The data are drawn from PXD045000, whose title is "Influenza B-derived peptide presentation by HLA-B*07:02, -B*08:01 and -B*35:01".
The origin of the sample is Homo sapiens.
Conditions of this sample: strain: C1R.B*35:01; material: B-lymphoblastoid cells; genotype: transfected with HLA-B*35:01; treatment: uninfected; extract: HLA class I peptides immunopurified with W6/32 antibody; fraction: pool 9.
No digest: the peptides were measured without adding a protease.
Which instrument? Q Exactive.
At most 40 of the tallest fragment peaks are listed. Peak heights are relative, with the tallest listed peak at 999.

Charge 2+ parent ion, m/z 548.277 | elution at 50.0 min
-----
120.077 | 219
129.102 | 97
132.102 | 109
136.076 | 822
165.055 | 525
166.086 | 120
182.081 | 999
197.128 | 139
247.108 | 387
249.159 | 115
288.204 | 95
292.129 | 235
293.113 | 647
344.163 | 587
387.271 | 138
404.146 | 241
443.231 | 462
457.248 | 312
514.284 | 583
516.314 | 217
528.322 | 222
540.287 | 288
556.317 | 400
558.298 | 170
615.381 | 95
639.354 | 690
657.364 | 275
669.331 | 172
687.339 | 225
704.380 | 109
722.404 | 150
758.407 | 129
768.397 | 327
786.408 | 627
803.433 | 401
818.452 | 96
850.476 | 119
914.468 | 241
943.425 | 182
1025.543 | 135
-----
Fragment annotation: y1+ +Y at 182.081; b2+ +VP at 197.128; b4+ +VM[+15.9949] at 443.231; b5+ +L at 556.317; b6+ +T at 657.364; b7+ +E at 786.408; b8+ +Q at 914.468; y2-H2O+ at 292.129; y2-NH3+ at 293.113; b6-H2O+ at 639.354; b7-CH4SO+ at 722.404; b7-H2O+ at 768.397; a5+ at 528.322; a7+ at 758.407; int(PVM[+15.9949]) at 344.163; int(PVM[+15.9949]L) at 457.248; int(PVM[+15.9949]LT) at 558.298; int(PVM[+15.9949]LTE) at 687.339; imm Y at 136.076
Proposed peptides: {"VPVM[+15.9949]LTEQY": "95%"}
Mods: oxidation on M4
Share of listed intensity explained: 63%
Bonds covered: 6 of 8
Measured neutral mass: 1094.539 Da